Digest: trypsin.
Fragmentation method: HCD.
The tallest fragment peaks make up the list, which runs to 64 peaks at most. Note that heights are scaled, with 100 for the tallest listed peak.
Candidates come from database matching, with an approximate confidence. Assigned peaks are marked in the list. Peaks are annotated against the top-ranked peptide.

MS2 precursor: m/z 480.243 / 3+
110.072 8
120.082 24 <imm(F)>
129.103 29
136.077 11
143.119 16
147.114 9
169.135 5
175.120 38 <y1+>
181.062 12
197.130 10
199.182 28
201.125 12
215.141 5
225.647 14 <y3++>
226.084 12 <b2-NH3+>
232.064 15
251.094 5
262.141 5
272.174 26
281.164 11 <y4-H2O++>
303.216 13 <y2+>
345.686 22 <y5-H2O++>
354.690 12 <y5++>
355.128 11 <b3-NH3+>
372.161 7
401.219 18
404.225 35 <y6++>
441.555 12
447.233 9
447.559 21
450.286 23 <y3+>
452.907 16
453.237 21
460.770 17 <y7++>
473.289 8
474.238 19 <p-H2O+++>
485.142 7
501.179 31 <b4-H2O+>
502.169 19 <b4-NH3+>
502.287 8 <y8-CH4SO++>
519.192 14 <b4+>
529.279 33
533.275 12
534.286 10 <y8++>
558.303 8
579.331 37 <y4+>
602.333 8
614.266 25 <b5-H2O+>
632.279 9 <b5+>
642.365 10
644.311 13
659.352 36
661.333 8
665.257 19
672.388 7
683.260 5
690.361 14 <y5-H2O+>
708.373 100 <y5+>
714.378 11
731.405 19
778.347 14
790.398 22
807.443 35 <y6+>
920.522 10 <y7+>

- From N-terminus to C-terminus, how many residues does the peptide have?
  Its length is 11 residues.

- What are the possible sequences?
  QNEM(ox)IVEEFKR [0.99]

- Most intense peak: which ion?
  That's y5+ at m/z 708.373, in other words the last 5 residues (EEFKR), charge 1+.

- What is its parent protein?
  Uveal autoantigen with coiled-coil domains and ankyrin repeats (UACA, Q9BZF9), residues 569 to 579.